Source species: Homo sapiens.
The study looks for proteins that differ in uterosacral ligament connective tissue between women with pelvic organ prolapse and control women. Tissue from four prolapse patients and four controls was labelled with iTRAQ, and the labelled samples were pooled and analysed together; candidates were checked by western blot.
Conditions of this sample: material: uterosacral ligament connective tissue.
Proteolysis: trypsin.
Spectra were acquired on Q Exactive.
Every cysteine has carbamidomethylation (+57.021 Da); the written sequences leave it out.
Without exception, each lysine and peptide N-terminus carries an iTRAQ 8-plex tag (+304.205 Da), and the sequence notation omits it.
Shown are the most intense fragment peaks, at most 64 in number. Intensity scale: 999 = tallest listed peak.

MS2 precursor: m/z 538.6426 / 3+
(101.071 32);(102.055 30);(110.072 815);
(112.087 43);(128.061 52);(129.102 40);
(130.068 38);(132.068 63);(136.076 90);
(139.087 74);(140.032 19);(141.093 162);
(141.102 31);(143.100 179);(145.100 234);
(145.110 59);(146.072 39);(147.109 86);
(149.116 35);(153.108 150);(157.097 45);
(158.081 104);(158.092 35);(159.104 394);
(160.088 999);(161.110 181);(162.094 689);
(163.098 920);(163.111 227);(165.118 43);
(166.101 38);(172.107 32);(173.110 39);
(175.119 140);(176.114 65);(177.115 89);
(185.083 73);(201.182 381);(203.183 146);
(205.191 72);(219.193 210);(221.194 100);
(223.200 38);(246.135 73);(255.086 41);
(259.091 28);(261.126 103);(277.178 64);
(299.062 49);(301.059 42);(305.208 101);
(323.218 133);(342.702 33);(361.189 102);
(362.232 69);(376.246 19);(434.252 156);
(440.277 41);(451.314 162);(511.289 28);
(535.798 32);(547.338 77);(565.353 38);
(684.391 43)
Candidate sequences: unknown